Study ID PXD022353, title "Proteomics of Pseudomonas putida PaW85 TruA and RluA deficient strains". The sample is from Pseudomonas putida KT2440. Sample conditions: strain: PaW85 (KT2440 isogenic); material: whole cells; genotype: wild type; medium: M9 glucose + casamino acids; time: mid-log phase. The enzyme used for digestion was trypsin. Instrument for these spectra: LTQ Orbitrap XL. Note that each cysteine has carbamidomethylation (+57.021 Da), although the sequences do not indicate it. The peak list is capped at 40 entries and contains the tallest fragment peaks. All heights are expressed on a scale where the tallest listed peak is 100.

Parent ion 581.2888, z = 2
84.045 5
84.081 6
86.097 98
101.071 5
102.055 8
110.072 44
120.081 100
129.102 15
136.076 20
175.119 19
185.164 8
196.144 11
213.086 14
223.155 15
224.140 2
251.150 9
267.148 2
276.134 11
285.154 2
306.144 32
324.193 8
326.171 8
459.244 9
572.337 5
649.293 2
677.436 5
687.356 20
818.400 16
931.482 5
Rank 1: ETLMDIFHR
Confidence: 99%
Elemental formula: C51H80N14O15S
Precursor mass error: -1.5 ppm
Bond coverage: 6 of 8
Source protein: Glycosyl transferase, group 2 family protein (PP_1793, Q88LY3)
Position in protein: 38-46
Measured neutral mass: 1160.563 Da
Peak labels:
120.081,imm(F)
86.097,imm(L/I)
110.072,imm(H)
687.356,y5
175.119,y1
818.400,y6
213.086,b2-18
459.244,y3
102.055,a1
326.171,b3-18
84.045,imm(E-18)
572.337,y4
931.482,y7